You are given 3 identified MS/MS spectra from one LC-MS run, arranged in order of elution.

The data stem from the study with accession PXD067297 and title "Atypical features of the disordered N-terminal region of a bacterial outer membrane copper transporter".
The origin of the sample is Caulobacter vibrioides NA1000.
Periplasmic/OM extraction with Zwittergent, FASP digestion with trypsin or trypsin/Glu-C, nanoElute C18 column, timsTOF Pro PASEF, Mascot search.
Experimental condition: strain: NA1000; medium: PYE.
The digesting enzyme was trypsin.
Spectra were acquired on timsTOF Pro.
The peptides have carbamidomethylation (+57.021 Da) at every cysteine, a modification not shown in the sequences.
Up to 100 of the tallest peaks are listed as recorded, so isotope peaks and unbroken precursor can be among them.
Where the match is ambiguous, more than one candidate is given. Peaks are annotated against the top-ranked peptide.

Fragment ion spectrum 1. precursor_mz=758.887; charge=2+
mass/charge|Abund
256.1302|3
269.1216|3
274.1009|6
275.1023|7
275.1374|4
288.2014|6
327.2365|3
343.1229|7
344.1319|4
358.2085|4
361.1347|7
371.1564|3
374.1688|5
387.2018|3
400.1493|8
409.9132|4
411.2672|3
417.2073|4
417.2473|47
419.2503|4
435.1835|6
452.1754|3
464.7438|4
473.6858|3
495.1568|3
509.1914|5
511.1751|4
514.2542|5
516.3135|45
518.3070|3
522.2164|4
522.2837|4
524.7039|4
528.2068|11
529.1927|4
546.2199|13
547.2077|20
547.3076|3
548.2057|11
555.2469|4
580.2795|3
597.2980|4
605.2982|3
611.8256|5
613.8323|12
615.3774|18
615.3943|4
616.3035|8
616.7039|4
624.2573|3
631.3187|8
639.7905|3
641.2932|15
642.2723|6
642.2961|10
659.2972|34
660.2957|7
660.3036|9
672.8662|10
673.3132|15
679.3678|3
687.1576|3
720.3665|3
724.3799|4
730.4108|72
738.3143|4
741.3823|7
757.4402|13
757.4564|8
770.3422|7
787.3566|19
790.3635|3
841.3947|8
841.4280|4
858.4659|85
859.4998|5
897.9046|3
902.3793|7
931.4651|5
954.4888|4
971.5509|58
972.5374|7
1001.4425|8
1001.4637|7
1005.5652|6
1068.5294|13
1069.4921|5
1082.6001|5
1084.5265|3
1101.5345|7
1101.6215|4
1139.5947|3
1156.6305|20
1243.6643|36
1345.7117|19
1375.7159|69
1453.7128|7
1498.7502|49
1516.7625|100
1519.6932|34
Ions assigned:
274.10 → b3
288.20 → y2
343.12 → b4-H2O
361.13 → b4
374.17 → internal-TSGQ
400.15 → b5-H2O
417.25 → y3
516.31 → y4
528.21 → b6-H2O
529.19 → b6-NH3
546.22 → b6
613.83 → y11-NH3 2+
615.38 → y5
641.29 → b7-H2O
642.27 → b7-NH3
642.30 → b7-H2O isotope
659.30 → b7
660.30 → b7 isotope
672.87 → y12 2+
730.41 → y6
770.34 → b8-NH3
787.36 → b8
841.43 → y7-NH3
858.47 → y7
902.38 → b9
971.55 → y8
1001.46 → b10
1082.60 → y9-NH3
1139.59 → y10-NH3
1156.63 → y10
1243.66 → y11
1516.76 → precursor
Peptide candidates: {"GDTSGQLQDVVELR": "99%"}
Elemental formula: C62H105N19O25
Protein match: Phosphoribosyl-AMP cyclohydrolase (hisI, B8GZS0)
Organism: Caulobacter vibrioides
Neutral mass: 1515.759 Da
Likely co-fragmented peptide: AAPASDFTPSAEIIK, 2+, precursor 759.39. Ions: b7 660.30, y7 757.44, y9 1005.57, y13 1375.72

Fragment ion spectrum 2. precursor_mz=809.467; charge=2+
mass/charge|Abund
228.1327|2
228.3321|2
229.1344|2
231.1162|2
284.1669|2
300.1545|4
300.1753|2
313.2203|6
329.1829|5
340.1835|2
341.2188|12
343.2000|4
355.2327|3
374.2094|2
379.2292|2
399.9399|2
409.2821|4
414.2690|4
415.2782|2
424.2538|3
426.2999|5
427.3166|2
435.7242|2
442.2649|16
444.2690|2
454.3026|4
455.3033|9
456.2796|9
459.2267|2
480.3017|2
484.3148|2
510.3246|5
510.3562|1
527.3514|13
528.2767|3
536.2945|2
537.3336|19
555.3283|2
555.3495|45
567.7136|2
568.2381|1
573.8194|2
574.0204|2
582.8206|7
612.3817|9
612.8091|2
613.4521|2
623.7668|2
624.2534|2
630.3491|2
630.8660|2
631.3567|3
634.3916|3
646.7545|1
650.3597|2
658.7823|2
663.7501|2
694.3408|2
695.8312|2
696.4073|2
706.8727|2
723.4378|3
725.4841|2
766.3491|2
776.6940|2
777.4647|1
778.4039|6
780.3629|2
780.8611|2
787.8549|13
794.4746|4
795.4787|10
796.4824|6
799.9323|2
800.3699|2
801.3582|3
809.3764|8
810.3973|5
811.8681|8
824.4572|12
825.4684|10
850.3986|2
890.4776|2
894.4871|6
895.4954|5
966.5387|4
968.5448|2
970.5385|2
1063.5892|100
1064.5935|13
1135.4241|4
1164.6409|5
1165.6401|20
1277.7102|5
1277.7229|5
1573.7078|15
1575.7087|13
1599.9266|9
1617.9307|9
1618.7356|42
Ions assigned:
228.13 → b3
341.22 → b4
454.30 → b5
527.35 → a6
537.33 → b6-H2O
555.35 → b6
573.82 → y12-H2O 2+
582.82 → y12 2+
612.38 → y6
630.35 → y13-H2O 2+
634.39 → b7-H2O
723.44 → b8
794.47 → b9
824.46 → y8
966.54 → y10
1063.59 → y11
1064.59 → y11 isotope
1164.64 → y12
1277.72 → y13
1617.93 → precursor
Peptide candidates: {"GAVILTPAAPDPVAVAR": "99%"}
Elemental formula: C73H124N20O21
Protein match: tRNA threonylcarbamoyl adenosine modification protein, YeaZ family (CCNA_00057, A0A0H3C4D9)
Organism: Caulobacter vibrioides
Neutral mass: 1616.919 Da

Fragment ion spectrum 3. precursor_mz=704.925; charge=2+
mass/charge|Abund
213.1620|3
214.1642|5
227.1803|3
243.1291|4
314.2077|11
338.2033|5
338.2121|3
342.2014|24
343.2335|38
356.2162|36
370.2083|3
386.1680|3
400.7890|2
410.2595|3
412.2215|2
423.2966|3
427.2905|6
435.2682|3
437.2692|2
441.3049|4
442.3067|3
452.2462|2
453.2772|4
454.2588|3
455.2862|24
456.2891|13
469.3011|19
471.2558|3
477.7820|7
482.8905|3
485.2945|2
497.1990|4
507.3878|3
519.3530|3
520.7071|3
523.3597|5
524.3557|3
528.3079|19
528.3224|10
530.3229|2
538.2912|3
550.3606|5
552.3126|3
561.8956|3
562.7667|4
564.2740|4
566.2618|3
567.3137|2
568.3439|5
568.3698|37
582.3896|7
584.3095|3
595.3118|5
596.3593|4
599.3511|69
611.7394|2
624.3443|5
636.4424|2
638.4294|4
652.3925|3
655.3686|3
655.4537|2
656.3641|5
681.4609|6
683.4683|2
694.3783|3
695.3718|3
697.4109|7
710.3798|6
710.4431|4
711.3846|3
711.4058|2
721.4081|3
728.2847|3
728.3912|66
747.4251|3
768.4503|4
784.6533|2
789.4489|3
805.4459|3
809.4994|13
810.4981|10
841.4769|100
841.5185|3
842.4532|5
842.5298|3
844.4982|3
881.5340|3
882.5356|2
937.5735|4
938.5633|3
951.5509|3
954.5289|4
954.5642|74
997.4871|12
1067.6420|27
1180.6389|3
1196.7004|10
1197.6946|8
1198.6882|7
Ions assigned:
213.16 → b2
314.21 → a3
342.20 → b3
343.23 → y3
356.22 → internal-LEL
386.17 → internal-EAGQ
427.29 → a4
437.27 → b4-H2O
454.26 → y4-NH3
455.29 → b4
456.29 → b4 isotope
469.30 → internal-LELL
477.78 → y9 2+
528.31 → y5
550.36 → b5-H2O
568.37 → b5
599.35 → y6
681.46 → b6
710.38 → y7-H2O
711.38 → y7-H2O isotope
728.39 → y7
841.48 → y8
881.53 → b8
882.54 → b8 isotope
938.56 → b9
954.56 → y9
1067.64 → y10
1196.70 → y11
1197.69 → y11 isotope
1198.69 → y11 2nd isotope
Peptide candidates: {"VLELLLEAGQPVK": "99%"}
Elemental formula: C65H113N15O19
Protein match: Zinc uptake regulation protein (CCNA_00362, A0A0H3C4D3)
Organism: Caulobacter vibrioides
Neutral mass: 1407.835 Da